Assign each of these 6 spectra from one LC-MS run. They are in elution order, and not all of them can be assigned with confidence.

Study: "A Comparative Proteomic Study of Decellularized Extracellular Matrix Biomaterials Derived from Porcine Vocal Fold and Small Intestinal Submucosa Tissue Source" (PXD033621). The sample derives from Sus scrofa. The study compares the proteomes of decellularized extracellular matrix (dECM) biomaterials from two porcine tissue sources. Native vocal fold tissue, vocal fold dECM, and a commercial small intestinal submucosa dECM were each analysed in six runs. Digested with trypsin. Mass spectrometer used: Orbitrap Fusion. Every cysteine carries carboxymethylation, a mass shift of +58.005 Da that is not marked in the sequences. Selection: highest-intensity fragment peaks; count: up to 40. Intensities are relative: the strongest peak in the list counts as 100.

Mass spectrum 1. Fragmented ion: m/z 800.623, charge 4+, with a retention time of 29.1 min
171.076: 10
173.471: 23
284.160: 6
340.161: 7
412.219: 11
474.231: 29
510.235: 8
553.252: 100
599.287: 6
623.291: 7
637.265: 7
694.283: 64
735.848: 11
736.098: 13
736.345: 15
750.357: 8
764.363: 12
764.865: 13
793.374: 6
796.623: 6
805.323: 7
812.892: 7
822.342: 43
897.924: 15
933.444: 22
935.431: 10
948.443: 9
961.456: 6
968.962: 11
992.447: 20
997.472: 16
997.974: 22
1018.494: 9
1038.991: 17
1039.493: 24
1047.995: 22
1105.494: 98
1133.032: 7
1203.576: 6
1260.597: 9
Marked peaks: nothing assigned
Candidate sequences: none found

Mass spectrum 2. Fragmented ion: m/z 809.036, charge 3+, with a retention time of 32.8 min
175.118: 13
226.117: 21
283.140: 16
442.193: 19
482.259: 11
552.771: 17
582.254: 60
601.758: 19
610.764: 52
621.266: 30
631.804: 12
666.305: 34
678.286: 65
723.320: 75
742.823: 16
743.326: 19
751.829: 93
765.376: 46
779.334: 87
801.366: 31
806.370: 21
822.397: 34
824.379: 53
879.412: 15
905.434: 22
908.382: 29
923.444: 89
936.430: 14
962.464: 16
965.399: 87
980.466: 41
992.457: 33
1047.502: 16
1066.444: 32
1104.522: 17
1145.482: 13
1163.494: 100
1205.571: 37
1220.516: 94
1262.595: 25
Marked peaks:
175.118: y1
226.117: internal PQ
283.140: internal GPQ
442.193: b5
482.259: internal P(ox)P(ox)GVV
582.254: y11(2+)
601.758: y12-H2O(2+)
610.764: y12(2+)
621.266: y5
678.286: y6
723.320: y14(2+)
742.823: y15-H2O(2+)
743.326: y15-H2O(2+) isotope
751.829: y15(2+)
779.334: y7
801.366: y16(2+)
806.370: b9-H2O
824.379: b9
879.412: y18(2+)
905.434: b10-H2O
908.382: y8
923.444: b10
962.464: b11-H2O
965.399: y9
980.466: b11
992.457: y20(2+)
1066.444: y10
1145.482: y11-H2O
1163.494: y11
1205.571: b13
1220.516: y12
1262.595: b14
Candidate sequences: {"TGP(ox)P(ox)GP(ox)P(ox)GVVGPQGPTGETGP(ox)M(ox)GER": "70%"}

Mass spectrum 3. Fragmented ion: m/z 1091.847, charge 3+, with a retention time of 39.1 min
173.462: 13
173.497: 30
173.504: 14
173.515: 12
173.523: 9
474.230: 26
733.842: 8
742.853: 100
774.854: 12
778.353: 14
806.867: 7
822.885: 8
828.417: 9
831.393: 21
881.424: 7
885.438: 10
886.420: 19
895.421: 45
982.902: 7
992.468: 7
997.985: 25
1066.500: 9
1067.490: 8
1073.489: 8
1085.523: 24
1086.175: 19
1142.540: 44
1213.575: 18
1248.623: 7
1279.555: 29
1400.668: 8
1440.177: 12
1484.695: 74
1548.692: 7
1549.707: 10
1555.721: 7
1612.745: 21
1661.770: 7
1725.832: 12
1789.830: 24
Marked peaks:
474.230: y4
733.842: y16-H2O(2+)
742.853: y16(2+)
774.854: b17(2+)
806.867: y18(2+)
822.885: b18-NH3(2+)
828.417: y8
831.393: b18(2+)
885.438: y9
886.420: b20-H2O(2+)
895.421: b20(2+)
997.985: y22(2+)
1066.500: b24(2+)
1085.523: y11
1086.175: p-NH3(3+)
1142.540: y12
1213.575: y13
1279.555: b14
1400.668: b32(2+)
1484.695: y16
1548.692: b17
1549.707: b17 isotope
1555.721: y17
1612.745: y18
1661.770: b18
1725.832: y19
1789.830: b20
Candidate sequences: {"GPSGP(ox)P(ox)GPDGNKGEP(ox)GVLGAP(ox)GTAGP(ox)SGPSGLP(ox)GER": "10%", "GPSGPP(ox)GP(ox)DGNKGEP(ox)GVLGAP(ox)GTAGP(ox)SGPSGLP(ox)GER": "10%", "GP(ox)SGPP(ox)GPDGNKGEP(ox)GVLGAP(ox)GTAGP(ox)SGPSGLP(ox)GER": "10%"}
The peaks do not settle the modification site.

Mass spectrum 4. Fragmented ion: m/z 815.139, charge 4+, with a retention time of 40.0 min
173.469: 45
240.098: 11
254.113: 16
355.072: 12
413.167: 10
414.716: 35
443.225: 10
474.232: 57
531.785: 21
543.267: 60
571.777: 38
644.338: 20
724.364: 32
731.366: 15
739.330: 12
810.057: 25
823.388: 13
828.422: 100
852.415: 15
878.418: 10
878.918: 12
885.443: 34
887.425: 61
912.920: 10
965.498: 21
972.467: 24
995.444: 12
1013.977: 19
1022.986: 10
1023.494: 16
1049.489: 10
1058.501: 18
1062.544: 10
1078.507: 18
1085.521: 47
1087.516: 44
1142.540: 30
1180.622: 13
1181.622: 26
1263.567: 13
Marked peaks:
414.716: y8(2+)
443.225: y9(2+)
474.232: y4
543.267: y11(2+)
571.777: y12(2+)
644.338: y6
731.366: y7
823.388: b18(2+)
828.422: y8
878.418: b20-H2O(2+)
878.918: b20-NH3(2+)
885.443: y9
887.425: b20(2+)
972.467: y10
1013.977: b23-H2O(2+)
1022.986: b23(2+)
1023.494: b23(2+) isotope
1049.489: b24-H2O(2+)
1058.501: b24(2+)
1078.507: b25-NH3(2+)
1085.521: y11
1142.540: y12
1263.567: b14
Candidate sequences: {"GPSGPP(ox)GPDGNKGEP(ox)GVLGAP(ox)GTAGP(ox)SGPSGLP(ox)GER": "20%", "GP(ox)SGPPGPDGNKGEP(ox)GVLGAP(ox)GTAGP(ox)SGPSGLP(ox)GER": "5%"}
The peaks do not settle the modification site.

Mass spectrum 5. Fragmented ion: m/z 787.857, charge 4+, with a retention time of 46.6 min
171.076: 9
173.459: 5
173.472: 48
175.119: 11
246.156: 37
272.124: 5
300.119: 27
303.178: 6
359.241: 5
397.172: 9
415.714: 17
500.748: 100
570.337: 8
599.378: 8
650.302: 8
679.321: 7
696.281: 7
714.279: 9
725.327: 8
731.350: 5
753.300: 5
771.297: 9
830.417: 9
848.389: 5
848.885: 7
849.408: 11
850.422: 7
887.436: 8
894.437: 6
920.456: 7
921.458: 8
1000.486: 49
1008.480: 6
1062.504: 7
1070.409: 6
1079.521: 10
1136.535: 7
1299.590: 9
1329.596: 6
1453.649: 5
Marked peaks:
171.076: internal GP(ox)
175.119: y1
246.156: y2
300.119: internal P(ox)GE
303.178: y3
397.172: internal PP(ox)GE
415.714: y8(2+)
500.748: y10(2+)
570.337: y6
650.302: y13(2+)
830.417: y8
848.389: y17(2+)
848.885: y17(2+) isotope
887.436: y9
894.437: b9
1000.486: y10
1008.480: b11
1062.504: b12-NH3
1079.521: b12
1136.535: b13
1299.590: y13
1453.649: b16
Candidate sequences: {"GPQGLQGQQGGAGP(ox)M(ox)GPP(ox)GEP(ox)GEP(ox)GP(ox)M(ox)GPIGAR": "30%"}

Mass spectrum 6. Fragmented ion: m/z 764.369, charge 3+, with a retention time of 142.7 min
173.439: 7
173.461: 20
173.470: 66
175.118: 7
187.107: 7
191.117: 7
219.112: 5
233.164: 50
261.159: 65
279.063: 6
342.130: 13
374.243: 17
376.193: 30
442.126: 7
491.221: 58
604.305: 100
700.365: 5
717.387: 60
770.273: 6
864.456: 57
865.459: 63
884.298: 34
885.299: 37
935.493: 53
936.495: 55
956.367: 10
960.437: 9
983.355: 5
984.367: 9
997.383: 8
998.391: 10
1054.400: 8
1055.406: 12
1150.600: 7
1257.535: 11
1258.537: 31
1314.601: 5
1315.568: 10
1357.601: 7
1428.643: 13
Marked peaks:
175.118: y1
191.117: internal AF-CO
219.112: internal AF
233.164: a2
261.159: b2
374.243: b3
376.193: y3
491.221: y4
604.305: y5
700.365: y6-NH3
717.387: y6
864.456: y7
935.493: y8
936.495: y8 isotope
1257.535: b10
Candidate sequences: {"IFLP(ox)EDTYM(ox)DVAFLLDNSR": "65%"}